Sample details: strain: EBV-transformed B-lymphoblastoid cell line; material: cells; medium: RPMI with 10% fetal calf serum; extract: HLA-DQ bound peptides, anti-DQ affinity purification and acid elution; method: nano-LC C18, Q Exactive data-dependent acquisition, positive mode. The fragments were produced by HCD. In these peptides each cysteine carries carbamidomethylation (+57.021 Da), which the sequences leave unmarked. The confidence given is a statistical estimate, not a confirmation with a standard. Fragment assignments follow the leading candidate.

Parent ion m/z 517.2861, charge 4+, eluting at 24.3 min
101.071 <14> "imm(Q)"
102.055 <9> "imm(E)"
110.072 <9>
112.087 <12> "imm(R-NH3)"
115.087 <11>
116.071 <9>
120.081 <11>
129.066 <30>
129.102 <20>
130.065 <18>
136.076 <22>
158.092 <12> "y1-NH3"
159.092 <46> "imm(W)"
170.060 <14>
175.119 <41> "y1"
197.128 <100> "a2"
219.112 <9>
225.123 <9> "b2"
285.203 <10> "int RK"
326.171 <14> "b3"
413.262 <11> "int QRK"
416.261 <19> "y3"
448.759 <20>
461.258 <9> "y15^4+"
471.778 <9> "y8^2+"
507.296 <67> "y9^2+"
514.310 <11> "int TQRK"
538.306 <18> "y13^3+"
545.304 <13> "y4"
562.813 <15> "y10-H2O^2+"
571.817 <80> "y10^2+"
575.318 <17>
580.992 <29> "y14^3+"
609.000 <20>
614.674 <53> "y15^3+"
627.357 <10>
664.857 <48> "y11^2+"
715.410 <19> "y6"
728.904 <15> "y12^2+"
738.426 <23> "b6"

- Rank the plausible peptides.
  (-17.03)-QITQRKWEAARVAEQLR
Conf.: firm, 99%